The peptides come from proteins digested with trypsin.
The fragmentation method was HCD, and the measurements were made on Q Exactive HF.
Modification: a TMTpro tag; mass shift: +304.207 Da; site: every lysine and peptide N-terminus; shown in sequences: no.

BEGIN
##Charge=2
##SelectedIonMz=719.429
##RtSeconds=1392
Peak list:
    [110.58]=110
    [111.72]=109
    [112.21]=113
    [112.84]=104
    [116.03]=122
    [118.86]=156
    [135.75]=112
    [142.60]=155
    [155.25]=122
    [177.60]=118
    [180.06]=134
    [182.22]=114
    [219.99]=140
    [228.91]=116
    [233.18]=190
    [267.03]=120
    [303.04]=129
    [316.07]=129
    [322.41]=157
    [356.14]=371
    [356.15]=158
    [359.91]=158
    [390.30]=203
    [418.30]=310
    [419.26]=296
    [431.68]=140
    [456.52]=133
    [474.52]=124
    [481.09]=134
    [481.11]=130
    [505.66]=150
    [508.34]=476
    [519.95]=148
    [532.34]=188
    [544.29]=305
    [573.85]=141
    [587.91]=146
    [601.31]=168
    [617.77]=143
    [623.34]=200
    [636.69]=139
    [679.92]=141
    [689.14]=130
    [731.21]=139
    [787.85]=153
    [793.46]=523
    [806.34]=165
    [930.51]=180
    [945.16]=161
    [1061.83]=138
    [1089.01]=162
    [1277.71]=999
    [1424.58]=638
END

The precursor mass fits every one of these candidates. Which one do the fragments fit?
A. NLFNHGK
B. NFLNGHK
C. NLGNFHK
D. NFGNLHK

Chosen: A (NLFNHGK).

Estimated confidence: highly likely
What each peak is: 419.26 [b1], 508.34 [y2], 532.34 [b2], 793.46 [b4], 930.51 [b5]